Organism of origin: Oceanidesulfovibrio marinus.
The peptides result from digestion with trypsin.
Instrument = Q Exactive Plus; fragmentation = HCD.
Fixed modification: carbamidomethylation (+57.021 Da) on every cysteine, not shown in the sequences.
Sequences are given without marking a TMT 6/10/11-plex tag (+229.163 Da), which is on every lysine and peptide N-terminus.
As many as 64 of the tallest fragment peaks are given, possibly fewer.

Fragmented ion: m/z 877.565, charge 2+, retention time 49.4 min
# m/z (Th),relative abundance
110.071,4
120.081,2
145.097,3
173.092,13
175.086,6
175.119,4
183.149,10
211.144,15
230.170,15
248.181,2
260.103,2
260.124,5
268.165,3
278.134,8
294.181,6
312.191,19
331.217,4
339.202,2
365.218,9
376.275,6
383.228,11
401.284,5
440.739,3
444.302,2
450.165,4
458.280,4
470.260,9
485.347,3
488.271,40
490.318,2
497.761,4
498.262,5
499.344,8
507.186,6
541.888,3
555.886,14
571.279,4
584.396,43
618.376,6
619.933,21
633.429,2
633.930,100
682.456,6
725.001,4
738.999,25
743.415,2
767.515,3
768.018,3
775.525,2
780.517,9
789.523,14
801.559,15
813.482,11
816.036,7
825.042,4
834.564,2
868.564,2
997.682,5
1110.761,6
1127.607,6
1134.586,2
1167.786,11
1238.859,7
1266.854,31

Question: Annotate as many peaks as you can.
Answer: y(3) +TAS = 278.134, y(5) +PL = 488.271, b(1) +T = 331.217, b(2) +L = 444.302, b(3) +K = 801.559, b(5) +PV = 997.682, b(6) +I = 1110.761, b(6)(2+) = 555.886, b(7) +G = 1167.786, b(7)(2+) = 584.396, b(8) +V = 1266.854, b(8)(2+) = 633.930, b(9)(2+) +P = 682.456, b(10)(2+) +L = 738.999, b(11)(2+) +T = 789.523, b(12)(2+) +A = 825.042, y(3)-H2O = 260.124, y(5)-H2O = 470.260, b(11)-H2O(2+) = 780.517, b(12)-H2O(2+) = 816.036, a(8) = 1238.859, prec-H2O(2+) = 868.564, TA-CO internal = 145.097, TA internal = 173.092, PL-CO internal = 183.149, PL internal = 211.144, PLT-H2O internal = 294.181, PLT internal = 312.191, PLTA internal = 383.228, tag ion = 230.170

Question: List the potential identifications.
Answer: {"TLKPVIGVPLTAS": "confident"}

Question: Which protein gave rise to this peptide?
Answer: N5-carboxyaminoimidazole ribonucleotide mutase (purE, A0ABX6NHQ3), residues 78 to 90.